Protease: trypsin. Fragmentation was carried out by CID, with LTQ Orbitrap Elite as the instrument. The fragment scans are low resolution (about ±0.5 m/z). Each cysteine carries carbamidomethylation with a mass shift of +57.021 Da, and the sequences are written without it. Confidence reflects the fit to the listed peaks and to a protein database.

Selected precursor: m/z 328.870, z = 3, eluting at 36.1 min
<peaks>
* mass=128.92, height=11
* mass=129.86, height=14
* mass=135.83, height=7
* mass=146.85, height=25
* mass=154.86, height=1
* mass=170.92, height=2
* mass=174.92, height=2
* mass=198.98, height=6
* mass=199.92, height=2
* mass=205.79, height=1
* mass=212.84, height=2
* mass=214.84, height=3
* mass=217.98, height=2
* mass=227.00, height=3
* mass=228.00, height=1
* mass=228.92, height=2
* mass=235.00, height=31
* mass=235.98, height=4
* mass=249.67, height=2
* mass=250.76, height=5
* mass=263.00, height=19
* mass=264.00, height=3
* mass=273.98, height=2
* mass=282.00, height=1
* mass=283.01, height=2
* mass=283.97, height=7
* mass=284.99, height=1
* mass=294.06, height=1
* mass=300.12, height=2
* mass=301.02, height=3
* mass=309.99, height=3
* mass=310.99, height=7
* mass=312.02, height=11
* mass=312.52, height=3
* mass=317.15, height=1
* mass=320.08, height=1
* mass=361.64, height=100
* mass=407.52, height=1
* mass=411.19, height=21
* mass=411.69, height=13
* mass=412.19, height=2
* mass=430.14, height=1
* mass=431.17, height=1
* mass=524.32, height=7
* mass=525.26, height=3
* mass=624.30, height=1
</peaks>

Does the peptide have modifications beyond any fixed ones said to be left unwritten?
No.

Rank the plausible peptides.
YVVVIHVR [almost certain, 98%]

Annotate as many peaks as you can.
y3 (411.19), y4 (524.32), y5++ (312.02), y6++ (361.64), y7++ (411.69), a2 (235.00), b2 or y4++ (263.00), y4 M+1 (525.26)

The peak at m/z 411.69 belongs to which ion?
m/z 411.69 is identified as y7++, representing the last 7 residues (VVVIHVR), charge 2+.

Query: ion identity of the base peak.
The annotation at m/z 361.64 is y6++, which stands for the last 6 residues (VVIHVR), charge 2+.